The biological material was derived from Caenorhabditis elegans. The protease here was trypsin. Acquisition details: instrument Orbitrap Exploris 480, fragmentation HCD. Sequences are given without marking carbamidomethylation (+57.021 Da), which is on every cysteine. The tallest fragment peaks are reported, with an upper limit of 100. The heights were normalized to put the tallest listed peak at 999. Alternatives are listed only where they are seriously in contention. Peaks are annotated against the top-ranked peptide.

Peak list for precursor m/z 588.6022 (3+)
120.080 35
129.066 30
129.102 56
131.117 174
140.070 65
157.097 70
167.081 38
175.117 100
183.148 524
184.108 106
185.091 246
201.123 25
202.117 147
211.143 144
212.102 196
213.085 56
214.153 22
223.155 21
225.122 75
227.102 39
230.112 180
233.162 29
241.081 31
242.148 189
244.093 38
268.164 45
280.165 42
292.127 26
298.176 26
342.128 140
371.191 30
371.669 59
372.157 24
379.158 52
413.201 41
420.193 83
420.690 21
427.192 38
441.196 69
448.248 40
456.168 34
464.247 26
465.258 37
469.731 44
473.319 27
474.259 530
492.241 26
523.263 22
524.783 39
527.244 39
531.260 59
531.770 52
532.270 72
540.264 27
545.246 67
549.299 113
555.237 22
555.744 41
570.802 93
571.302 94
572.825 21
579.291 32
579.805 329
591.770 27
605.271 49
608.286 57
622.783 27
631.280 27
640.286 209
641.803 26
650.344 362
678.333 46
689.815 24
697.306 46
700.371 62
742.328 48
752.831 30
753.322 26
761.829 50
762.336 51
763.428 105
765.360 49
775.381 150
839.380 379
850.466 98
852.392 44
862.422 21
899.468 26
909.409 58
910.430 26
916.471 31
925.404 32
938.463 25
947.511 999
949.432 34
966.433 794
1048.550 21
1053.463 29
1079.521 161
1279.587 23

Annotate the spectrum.
y1 +R = 175.12, y5 = 605.27, y6 +H = 742.33, y6²⁺ = 371.67, y7 +P = 839.38, y7²⁺ = 420.19, y8 +V = 938.46, y8²⁺ = 469.73, y9 +D = 1053.46, y9²⁺ = 527.24, y10²⁺ +E = 591.77, y11 +P = 1279.59, y11²⁺ = 640.29, y12²⁺ +N = 697.31, y13²⁺ +E = 761.83, b2 +LQ = 242.15, b3 +E = 371.19, y6-CH4SO = 678.33, y7-CH4SO = 775.38, y11-CH4SO²⁺ = 608.29, y11-H2O²⁺ = 631.28, y13-H2O²⁺ = 752.83, y13-NH3²⁺ = 753.32, b2-NH3 = 225.12, a2 = 214.15, y13²⁺+i = 762.34

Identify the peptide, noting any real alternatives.
LQENPEDVPHGEM[Oxidation]PR (confidence 90%)

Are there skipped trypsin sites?
No.

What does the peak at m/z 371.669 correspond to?
m/z 371.669 is identified as y6²⁺, representing the last 6 residues (HGEMPR), charge 2+.